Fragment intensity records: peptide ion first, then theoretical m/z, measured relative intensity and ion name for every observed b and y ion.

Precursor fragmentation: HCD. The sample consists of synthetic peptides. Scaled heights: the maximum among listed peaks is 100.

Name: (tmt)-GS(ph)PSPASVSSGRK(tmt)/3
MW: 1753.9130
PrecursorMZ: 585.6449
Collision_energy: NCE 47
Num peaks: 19
287.192 58 b1
338.719 7 y4^2
376.276 65 y1
382.235 5 y5^2
431.769 4 y6^2
454.190 13 b2
475.285 5 y7^2
510.804 4 y8^2
559.330 100 y9^2
602.846 15 y10^2
638.275 4 b4
651.372 29 y11^2
676.430 6 y4
763.462 19 y5
862.531 6 y6
949.563 15 y7
1020.600 8 y8
1117.653 22 y9
1204.685 9 y10

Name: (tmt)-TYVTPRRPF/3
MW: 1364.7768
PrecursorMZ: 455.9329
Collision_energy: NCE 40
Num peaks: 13
263.139 12 y2
331.218 39 b1
336.701 5 y5^2
387.224 2 y6^2
419.240 6 y3
436.759 2 y7^2
474.279 3 b6^2
494.281 100 b2
518.290 5 y8^2
575.341 2 y4
593.350 35 b3
672.394 2 y5
694.397 5 b4

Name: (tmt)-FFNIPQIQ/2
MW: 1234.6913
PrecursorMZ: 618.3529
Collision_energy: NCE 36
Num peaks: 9
147.076 20 y1
260.160 8 y2
377.239 10 b1
485.272 4 y4
524.307 13 b2
638.350 100 b3
751.434 88 b4
848.487 3 b5
976.545 34 b6

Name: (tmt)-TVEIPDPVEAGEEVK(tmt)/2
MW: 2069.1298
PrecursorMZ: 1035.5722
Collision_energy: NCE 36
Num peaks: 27
331.218 16 b1
376.276 20 y1
430.286 14 b2
475.344 12 y2
559.329 100 b3
593.829 1 y9^2
604.387 9 y3
672.413 51 b4
699.869 2 y11^2
733.429 3 y4
769.466 2 b5
790.451 12 y5
861.488 14 y6
884.493 36 b6
990.531 9 y7
1080.614 2 b8
1089.599 1 y8
1186.652 50 y9
1209.656 2 b9
1280.694 1 b10
1301.679 3 y10
1398.731 36 y11
1466.758 1 b12
1511.815 3 y12
1595.800 2 b13
1640.858 2 y13
1739.927 1 y14

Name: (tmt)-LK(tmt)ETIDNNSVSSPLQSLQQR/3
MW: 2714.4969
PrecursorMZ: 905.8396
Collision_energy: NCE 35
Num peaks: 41
175.119 18 y1
303.178 7 y2
343.254 10 b1
350.760 5 b2^2
415.281 22 b3^2
431.236 9 y3
465.805 29 b4^2
485.277 7 y8^2
522.347 14 b5^2
528.793 2 y9^2
544.320 7 y4
579.860 100 b6^2
631.352 27 y5
636.882 39 b7^2
693.903 65 b8^2
700.512 6 b2
737.419 54 b9^2
759.411 25 y6
786.953 14 b10^2
829.555 10 b3
830.470 11 b11^2
872.495 16 y7
873.986 6 b12^2
930.602 9 b4
969.548 79 y8
979.054 2 b14^2
1043.687 7 b5
1056.580 35 y9
1143.612 96 y10
1158.714 16 b6
1187.132 2 y19^2
1242.680 24 y11
1329.712 17 y12
1386.799 6 b8
1443.755 6 y13
1473.831 4 b9
1557.798 17 y14
1572.900 3 b10
1659.932 1 b11
1672.825 7 y15
1746.964 2 b12

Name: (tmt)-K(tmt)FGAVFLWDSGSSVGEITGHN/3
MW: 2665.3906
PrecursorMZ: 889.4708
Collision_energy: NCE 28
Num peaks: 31
133.061 4 y1
270.120 19 y2
327.141 14 y3
428.189 24 y4
431.781 10 b4^2
481.315 25 b5^2
541.273 7 y5
554.850 51 b6^2
611.392 100 b7^2
704.431 24 b8^2
727.337 20 y7
761.945 72 b9^2
805.461 25 b10^2
826.405 8 y8
833.971 10 b11^2
877.488 24 b12^2
913.437 9 y9
921.004 14 b13^2
970.538 15 b14^2
999.048 7 b15^2
1000.469 6 y10
1057.491 8 y11
1063.570 22 b16^2
1108.692 5 b6
1120.112 10 b17^2
1144.523 21 y12
1170.636 8 b18^2
1199.146 5 b19^2
1221.776 10 b7
1259.550 22 y13
1445.629 13 y14

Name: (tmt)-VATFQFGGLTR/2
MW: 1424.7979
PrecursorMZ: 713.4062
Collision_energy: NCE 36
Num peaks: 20
175.119 54 y1
276.167 7 y2
329.239 90 b1
389.251 3 y3
400.276 48 b2
446.272 5 y4
501.323 38 b3
503.294 15 y5
648.392 27 b4
650.362 19 y6
776.450 57 b5
778.421 18 y7
923.519 16 b6
925.489 23 y8
980.540 13 b7
1026.537 35 y9
1037.562 37 b8
1097.574 100 y10
1150.646 12 b9
1251.693 11 b10

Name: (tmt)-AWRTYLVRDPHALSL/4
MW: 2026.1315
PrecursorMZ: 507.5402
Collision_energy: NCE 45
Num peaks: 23
110.071 100 imm H
132.102 38 y1
219.134 30 y2
301.207 19 b1
322.198 12 b3^2
372.721 2 b4^2
425.922 15 b8^3
454.253 9 b5^2
454.751 5 y8^2
464.265 85 b9^3
487.287 13 b2
496.616 25 b10^3
510.795 16 b6^2
542.302 37 b11^3
560.329 14 b7^2
560.827 9 y10^2
565.981 9 b12^3
638.380 12 b8^2
643.388 4 b3
695.893 23 b9^2
744.420 4 b10^2
812.949 6 b11^2
1119.651 3 b7

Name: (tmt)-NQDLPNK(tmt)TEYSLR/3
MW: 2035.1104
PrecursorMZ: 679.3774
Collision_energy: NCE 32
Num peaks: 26
175.119 39 y1
288.203 3 y2
344.213 13 b1
375.235 4 y3
472.272 10 b2
538.298 20 y4
563.327 2 y7^2
587.299 100 b3
620.348 2 y8^2
634.872 13 b7^2
667.341 4 y5
668.875 29 y9^2
685.396 7 b8^2
700.383 26 b4
725.417 85 y10^2
749.917 28 b9^2
768.389 6 y6
782.930 7 y11^2
797.435 1 b5
831.449 10 b10^2
846.960 7 y12^2
874.965 17 b11^2
911.478 4 b6
931.507 22 b12^2
1239.689 2 y8
1336.742 5 y9

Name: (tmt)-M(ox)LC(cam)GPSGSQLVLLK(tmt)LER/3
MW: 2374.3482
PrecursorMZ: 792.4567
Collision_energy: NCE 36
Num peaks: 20
175.119 100 y1
377.206 22 b1
417.246 11 y3
444.297 22 y5^2
500.839 11 y6^2
550.374 11 y7^2
606.916 11 y8^2
650.320 22 b3
670.945 11 y9^2
707.342 22 b4
714.461 11 y10^2
742.972 11 y11^2
835.014 33 y13^2
863.525 56 y14^2
887.588 33 y5
943.540 44 y15^2
1000.082 44 y16^2
1000.672 56 y6
1101.125 22 b16^2
1163.539 11 b9

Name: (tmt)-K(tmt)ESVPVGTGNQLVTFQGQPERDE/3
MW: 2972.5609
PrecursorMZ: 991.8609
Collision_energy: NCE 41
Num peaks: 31
263.087 3 y2
294.218 3 b1^2
358.739 41 b2^2
402.255 100 b3^2
419.188 34 y3
451.789 90 b4^2
500.316 32 b5^2
549.850 41 b6^2
578.361 28 b7^2
587.428 28 b1
628.884 17 b8^2
645.284 54 y5
657.395 24 b9^2
714.417 47 b10^2
716.471 40 b2
773.342 4 y6
778.446 35 b11^2
803.503 75 b3
830.364 39 y7
834.988 4 b12^2
902.571 93 b4
958.422 17 y8
999.624 8 b5
1098.692 18 b6
1105.491 24 y9
1155.714 9 b7
1206.539 53 y10
1256.761 3 b8
1305.607 33 y11
1418.691 12 y12
1427.826 4 b10